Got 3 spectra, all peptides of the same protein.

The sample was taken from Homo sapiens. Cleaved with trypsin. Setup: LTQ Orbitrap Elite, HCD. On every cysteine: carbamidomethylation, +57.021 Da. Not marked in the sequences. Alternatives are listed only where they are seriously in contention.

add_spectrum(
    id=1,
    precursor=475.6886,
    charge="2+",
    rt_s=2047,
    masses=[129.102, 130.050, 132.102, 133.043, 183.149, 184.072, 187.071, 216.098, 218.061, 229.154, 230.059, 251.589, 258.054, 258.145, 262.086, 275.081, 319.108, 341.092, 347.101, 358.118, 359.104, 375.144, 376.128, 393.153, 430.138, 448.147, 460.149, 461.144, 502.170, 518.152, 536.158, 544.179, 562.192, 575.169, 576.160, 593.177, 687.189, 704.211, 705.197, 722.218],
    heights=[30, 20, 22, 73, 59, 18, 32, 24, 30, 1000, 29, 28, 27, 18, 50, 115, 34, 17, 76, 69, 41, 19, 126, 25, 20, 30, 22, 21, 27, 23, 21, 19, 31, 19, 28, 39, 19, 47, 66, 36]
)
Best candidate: CNTCGEPI
Match confidence: very strong, 99%
Next best: n/a
What each peak is: {"132.10": "y1 +I", "229.15": "y2 +P", "275.08": "b2 +CN", "376.13": "b3 +T", "536.16": "b4 +C", "593.18": "b5 +G", "722.22": "b6 +E", "258.05": "b2-17", "358.12": "b3-18", "359.10": "b3-17", "518.15": "b4-18", "575.17": "b5-18", "704.21": "b6-18", "705.20": "b6-17", "133.04": "a1", "187.07": "internal-GE", "216.10": "internal-NT", "218.06": "internal-CG", "262.09": "internal-TC", "319.11": "internal-TCG", "347.10": "internal-CGE", "448.15": "internal-TCGE"}

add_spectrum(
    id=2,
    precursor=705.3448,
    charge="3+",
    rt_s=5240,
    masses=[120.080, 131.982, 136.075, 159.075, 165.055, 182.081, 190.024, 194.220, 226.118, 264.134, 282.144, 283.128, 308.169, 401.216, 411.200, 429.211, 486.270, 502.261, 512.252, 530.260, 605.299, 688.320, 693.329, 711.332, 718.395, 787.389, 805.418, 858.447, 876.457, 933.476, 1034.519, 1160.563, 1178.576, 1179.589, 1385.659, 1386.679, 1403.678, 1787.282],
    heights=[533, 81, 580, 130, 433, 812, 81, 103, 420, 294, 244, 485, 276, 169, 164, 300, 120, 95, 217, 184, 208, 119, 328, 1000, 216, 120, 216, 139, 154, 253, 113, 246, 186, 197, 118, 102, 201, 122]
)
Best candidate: LGHPEALSAGTGSPQPPSFTY
Match confidence: very strong, 99%
Next best: n/a
What each peak is: {"182.08": "y1 +Y", "283.13": "y2 +T", "711.33": "y6", "308.17": "b3 +LGH", "605.30": "b6 +PEA", "718.40": "b7 +L", "805.42": "b8 +S", "876.46": "b9 +A", "933.48": "b10 +G", "1034.52": "b11 +T", "1178.58": "b13 +GS", "1403.68": "b15 +PQ", "693.33": "y6-18", "858.45": "b9-18", "1160.56": "b13-18", "1385.66": "b15-18", "1386.68": "b15-17", "159.08": "internal-SA", "226.12": "internal-PQ", "264.13": "internal-PPS-18", "282.14": "internal-PPS", "429.21": "internal-PPSF", "530.26": "internal-PPSFT", "120.08": "imm F", "136.08": "imm Y", "1179.59": "b13 isotope"}

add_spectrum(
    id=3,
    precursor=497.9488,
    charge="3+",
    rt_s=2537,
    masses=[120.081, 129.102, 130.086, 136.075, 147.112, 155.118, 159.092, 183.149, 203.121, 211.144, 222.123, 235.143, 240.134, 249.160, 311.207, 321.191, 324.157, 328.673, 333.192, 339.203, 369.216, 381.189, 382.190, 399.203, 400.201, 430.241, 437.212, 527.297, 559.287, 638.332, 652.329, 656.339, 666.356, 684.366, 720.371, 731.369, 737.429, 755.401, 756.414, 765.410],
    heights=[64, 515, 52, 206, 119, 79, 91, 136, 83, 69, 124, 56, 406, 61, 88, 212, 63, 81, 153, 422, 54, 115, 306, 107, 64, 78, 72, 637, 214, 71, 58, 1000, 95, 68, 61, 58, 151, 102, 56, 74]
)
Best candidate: TKPAAGGTAPLPPWK
Match confidence: very strong, 99%
Next best: n/a
What each peak is: {"147.11": "y1 +K", "333.19": "y2 +W", "430.24": "y3 +P", "527.30": "y4 +P", "737.43": "y6 +PL", "369.22": "y6^2", "235.14": "b5^2", "684.37": "b8 +GGT", "755.40": "b9 +A", "129.10": "y1-18", "130.09": "y1-17", "666.36": "b8-18", "240.13": "internal-PAA", "381.19": "internal-PPW", "159.09": "imm W"}

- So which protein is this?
  Zyxin (ZYX, Q15942).

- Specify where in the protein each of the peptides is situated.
  TKPAAGGTAPLPPWK (187-201), LGHPEALSAGTGSPQPPSFTY (296-316), CNTCGEPI (444-451).

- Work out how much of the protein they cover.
  44 out of 572 residues (8%).